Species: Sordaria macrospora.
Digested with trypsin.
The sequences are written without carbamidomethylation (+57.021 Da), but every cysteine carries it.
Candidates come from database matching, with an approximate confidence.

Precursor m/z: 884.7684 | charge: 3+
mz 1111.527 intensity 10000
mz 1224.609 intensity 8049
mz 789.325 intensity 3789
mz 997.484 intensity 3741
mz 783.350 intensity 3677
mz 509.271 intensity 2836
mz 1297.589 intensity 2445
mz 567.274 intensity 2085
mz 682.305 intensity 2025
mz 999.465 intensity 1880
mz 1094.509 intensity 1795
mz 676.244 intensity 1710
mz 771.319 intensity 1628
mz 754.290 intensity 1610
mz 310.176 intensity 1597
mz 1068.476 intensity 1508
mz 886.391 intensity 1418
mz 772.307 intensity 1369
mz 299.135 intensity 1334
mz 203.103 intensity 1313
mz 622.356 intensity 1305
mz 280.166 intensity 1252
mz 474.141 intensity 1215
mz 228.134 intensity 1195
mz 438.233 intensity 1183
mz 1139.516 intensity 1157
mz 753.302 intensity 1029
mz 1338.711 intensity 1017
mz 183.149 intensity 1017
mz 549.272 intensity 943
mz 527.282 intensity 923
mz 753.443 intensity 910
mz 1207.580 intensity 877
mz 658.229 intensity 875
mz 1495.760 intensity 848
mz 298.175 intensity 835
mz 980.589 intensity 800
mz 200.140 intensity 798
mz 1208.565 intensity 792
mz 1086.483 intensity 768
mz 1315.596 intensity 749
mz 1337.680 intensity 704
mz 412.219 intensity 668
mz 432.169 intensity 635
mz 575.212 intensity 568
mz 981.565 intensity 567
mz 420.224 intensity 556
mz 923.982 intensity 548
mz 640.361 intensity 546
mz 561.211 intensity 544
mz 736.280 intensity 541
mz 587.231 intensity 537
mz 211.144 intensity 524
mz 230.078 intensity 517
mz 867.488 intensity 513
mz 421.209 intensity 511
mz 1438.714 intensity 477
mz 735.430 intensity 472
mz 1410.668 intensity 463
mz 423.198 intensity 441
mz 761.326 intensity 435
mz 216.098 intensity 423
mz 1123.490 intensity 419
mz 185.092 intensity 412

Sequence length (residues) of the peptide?
Residue count: 24.

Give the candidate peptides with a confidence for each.
  TTNDEDLPISAGTILNITTDEQYK (secure, 99%)

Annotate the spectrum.
1111.527: y9
1224.609: y10
789.325: b7
997.484: y8
783.350: y6
1297.589: b13-18
567.274: y4
682.305: y5
999.465: b9
1094.509: y9-17
676.244: b6
771.319: b7-18
310.176: y2
1068.476: b10-18
886.391: b8
772.307: b7-17
299.135: b3-18
203.103: b2
280.166: internal-PIS-18
228.134: internal-LN
438.233: y3
1139.516: b11-18
183.149: internal-LP-28
549.272: y4-18
527.282: internal-PISAGT
1207.580: y10-17
658.229: b6-18
1495.760: y13
298.175: internal-PIS
200.140: internal-LN-28
1086.483: b10
1315.596: b13
1337.680: y11
432.169: b4
420.224: y3-18
923.982: y17-17(2+)
561.211: b5
211.144: internal-LP
230.078: internal-ND
421.209: y3-17
1410.668: b14-18
761.326: a7
216.098: internal-TN
185.092: b2-18

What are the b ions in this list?
b2, b4, b5, b6, b7, b8, b9, b10 and b13.